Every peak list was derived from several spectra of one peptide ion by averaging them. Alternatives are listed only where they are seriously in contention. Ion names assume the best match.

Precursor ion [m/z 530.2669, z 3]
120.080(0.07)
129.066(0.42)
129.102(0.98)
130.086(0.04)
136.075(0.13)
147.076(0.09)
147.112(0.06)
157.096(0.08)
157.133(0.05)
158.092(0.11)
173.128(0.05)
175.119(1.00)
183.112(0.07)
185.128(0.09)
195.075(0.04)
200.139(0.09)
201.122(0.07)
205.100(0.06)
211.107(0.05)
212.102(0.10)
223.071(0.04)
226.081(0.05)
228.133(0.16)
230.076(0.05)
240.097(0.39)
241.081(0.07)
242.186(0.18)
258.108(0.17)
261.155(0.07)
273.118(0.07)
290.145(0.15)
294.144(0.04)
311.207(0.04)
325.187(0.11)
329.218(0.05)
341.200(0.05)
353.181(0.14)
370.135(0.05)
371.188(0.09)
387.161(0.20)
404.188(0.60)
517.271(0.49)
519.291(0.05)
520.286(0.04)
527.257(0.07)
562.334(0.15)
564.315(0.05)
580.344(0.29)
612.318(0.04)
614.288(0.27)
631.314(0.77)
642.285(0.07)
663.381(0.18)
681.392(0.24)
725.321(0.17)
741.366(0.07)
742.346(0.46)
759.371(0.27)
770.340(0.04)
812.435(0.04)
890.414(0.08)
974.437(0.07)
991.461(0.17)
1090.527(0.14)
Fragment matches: {"175.119": "y1 +R", "290.145": "y2 +D", "404.188": "y3 +N", "517.271": "y4 +L", "631.314": "y5 +N", "759.371": "y6 +Q", "890.414": "y7 +M", "991.461": "y8 +T", "228.133": "b3 +LGG", "158.092": "y1-NH3", "273.118": "y2-NH3", "387.161": "y3-NH3", "614.288": "y5-NH3", "741.366": "y6-H2O", "742.346": "y6-NH3", "371.188": "y6-H2O²⁺", "974.437": "y8-NH3", "200.139": "a3", "230.076": "internal ND"}
Proposed sequence: LGGNGKATMQNLNDR
Reliability: 99%
Next best: -
Calculated mass: 1587.7787 Da
Explained intensity: 48%
Cleavages seen: 9 of 14
Source protein: Keratin, type I cytoskeletal 23 (KRT23, Q9C075)
Organism: Homo sapiens

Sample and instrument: Source species: Homo sapiens. The fragmentation method was HCD.